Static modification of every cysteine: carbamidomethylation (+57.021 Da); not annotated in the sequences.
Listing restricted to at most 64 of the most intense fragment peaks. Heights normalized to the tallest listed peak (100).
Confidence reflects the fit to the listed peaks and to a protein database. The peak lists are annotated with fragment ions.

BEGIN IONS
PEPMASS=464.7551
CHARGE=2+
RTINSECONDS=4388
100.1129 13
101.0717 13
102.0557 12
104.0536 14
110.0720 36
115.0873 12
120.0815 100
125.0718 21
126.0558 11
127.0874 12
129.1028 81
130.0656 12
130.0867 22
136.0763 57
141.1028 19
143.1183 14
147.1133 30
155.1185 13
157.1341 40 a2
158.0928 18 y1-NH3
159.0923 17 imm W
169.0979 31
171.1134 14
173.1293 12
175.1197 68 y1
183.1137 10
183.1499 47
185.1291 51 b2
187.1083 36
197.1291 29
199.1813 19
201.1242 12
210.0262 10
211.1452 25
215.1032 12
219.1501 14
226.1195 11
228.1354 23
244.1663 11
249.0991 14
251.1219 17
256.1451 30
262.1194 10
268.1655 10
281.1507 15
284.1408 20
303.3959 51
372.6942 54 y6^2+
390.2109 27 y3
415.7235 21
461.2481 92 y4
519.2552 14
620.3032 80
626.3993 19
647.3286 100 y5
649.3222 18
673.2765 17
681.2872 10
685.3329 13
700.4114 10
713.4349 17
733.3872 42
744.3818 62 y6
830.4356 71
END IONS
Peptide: LAPWANTR
Confidence: 0.98
Mods: none | Formula: C42H65N13O11 | Theoretical neutral mass: 927.4926 Da | Precursor error: +3.2 ppm | Matched intensity: 29% | Cleavages seen: 5 of 7 | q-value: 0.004 | Protein match: DnaJ homolog subfamily B member 9 (Dmel\CG7133, Q9VNW1)

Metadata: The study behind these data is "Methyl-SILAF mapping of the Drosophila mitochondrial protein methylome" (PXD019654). Sample origin: Drosophila melanogaster. The study maps mitochondrial protein methylation in Drosophila larvae using stable isotope labelling of amino acids in flies (methyl-SILAF) on holidic food. These runs appear to test whether folate species contribute methyl groups to proteins: larvae were fed heavy-labelled serine and total lysates were compared with a background run. The peptides come from proteins digested with trypsin. Fragmentation used: HCD.